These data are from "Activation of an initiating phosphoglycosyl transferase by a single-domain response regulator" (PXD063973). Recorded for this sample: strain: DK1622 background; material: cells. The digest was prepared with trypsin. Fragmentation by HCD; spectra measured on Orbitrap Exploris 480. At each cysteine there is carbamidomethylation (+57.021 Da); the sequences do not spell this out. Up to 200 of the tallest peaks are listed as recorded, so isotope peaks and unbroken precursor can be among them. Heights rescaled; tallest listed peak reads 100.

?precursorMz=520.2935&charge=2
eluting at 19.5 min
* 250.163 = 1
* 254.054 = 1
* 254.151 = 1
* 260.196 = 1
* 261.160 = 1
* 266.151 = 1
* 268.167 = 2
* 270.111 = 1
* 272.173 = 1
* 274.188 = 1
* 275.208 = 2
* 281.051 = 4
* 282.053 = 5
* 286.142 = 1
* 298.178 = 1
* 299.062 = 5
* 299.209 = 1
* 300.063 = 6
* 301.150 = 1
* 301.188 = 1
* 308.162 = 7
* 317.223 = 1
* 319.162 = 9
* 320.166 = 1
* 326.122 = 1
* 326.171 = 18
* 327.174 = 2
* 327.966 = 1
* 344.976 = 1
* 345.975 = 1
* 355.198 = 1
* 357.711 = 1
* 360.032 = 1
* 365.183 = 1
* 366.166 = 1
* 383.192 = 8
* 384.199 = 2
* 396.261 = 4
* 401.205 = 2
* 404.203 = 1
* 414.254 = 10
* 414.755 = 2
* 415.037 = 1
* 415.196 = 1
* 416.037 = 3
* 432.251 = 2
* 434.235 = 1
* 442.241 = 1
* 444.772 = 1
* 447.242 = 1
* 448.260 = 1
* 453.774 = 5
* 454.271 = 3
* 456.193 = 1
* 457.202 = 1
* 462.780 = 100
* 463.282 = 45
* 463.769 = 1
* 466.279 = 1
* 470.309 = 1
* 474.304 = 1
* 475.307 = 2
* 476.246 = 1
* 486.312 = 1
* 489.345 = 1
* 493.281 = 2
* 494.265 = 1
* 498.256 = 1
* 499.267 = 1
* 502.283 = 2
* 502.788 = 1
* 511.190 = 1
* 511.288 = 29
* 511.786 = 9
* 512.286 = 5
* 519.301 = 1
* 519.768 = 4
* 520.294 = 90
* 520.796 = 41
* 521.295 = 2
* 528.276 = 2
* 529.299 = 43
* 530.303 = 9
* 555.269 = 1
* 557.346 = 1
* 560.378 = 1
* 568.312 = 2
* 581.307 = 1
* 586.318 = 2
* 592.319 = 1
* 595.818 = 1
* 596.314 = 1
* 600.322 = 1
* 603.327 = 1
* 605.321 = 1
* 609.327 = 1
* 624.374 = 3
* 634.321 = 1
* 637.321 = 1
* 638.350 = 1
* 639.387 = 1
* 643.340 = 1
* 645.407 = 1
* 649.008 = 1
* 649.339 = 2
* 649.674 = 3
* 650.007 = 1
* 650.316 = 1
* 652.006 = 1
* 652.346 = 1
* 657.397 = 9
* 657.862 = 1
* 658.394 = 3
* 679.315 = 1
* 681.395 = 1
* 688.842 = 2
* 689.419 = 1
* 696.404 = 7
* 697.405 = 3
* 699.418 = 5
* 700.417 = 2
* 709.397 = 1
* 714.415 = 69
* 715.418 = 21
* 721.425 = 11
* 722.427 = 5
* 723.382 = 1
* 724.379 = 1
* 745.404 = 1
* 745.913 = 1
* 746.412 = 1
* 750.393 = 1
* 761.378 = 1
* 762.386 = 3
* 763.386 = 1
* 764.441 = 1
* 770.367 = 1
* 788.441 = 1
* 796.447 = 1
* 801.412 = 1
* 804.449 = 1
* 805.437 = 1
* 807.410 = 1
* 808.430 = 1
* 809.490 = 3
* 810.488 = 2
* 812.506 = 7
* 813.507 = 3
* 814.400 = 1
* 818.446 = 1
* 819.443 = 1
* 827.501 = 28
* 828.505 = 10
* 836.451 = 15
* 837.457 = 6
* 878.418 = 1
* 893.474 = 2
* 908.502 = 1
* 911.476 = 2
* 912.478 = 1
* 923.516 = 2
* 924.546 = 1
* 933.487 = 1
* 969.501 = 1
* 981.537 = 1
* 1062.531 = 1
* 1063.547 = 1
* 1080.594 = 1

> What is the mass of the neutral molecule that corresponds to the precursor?
From (m/z − 1.00728) × 2 we get 1038.572 Da.

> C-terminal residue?
Lysine, written K.

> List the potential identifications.
DPLGKPLDGK
ID confidence: very strong

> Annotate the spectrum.
319.162 y3 +DGK
432.251 y4 +L
529.299 y5 +P
657.397 y6 +K
714.415 y7 +G
357.711 y7++
827.501 y8 +L
414.254 y8++
924.546 y9 +P
462.780 y9++
326.171 b3 +DPL
383.192 b4 +G
511.288 b5 +K
721.425 b7 +PL
836.451 b8 +D
893.474 b9 +G
447.242 b9++
301.150 y3-H2O
639.387 y6-H2O
696.404 y7-H2O
809.490 y8-H2O
453.774 y9-H2O++
308.162 b3-H2O
365.183 b4-H2O
493.281 b5-H2O
494.265 b5-NH3
818.446 b8-H2O
298.178 a3
355.198 a4
520.294 prec++
268.167 int(PLG)
286.142 int(LDG)
299.209 int(LGK)
396.261 int(PLGK)
320.166 y3 iso1
327.174 b3 iso1
384.199 b4 iso1
414.755 y8++ iso1
454.271 y9-H2O++ iso1
463.282 y9++ iso1
520.796 prec++ iso1
521.295 prec++ iso2
530.303 y5 iso1
658.394 y6 iso1
697.405 y7-H2O iso1
715.418 y7 iso1
722.427 b7 iso1
810.488 y8-H2O iso1
828.505 y8 iso1
837.457 b8 iso1

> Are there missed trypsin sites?
Zero.

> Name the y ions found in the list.
y3, y4, y5, y6, y7, y8 and y9.

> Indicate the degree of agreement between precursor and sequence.
Theory gives m/z 520.2928; the error is then +1.4 ppm.